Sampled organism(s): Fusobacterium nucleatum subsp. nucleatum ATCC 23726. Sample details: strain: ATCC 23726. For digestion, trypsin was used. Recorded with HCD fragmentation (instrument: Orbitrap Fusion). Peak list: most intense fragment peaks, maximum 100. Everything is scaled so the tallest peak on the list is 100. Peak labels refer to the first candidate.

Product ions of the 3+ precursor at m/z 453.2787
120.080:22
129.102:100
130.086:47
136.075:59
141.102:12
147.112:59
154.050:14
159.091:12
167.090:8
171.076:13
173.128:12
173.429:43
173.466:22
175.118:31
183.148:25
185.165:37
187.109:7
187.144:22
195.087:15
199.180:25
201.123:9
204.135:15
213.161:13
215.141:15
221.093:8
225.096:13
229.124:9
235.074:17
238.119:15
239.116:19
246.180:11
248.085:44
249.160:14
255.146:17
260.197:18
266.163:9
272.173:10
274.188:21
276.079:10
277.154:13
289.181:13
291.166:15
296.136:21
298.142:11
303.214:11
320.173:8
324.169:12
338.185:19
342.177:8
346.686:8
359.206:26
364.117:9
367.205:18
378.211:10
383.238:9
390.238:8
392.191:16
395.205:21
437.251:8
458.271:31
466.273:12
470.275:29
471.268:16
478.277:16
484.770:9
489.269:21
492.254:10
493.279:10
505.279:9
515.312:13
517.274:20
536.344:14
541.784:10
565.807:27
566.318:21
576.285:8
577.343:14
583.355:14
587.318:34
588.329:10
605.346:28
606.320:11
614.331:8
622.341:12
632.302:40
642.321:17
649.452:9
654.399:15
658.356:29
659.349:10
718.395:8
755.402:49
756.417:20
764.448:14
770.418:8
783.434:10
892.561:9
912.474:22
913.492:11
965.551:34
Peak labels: y1 (147.112) | y2 (260.197) | y3++ (187.144) | y4 (536.344) | y6 (764.448) | y7 (892.561) | y8++ (515.312) | b4 (466.273) | b8++ (493.279) | y1-H2O (129.102) | y1-NH3 (130.086) | b5-NH3 (577.343) | b5-NH3++ (289.181) | b6-NH3++ (346.686) | b8-NH3++ (484.770) | Imm-Y (136.075)
Assignment: KVTHKDLYLLK - 0.99
Modified residues: none
Mass error: +1.0 ppm
Explained intensity: 23%
Bond coverage: 7 of 10
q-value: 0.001
Order taken from the database: K1-T3, D6-L7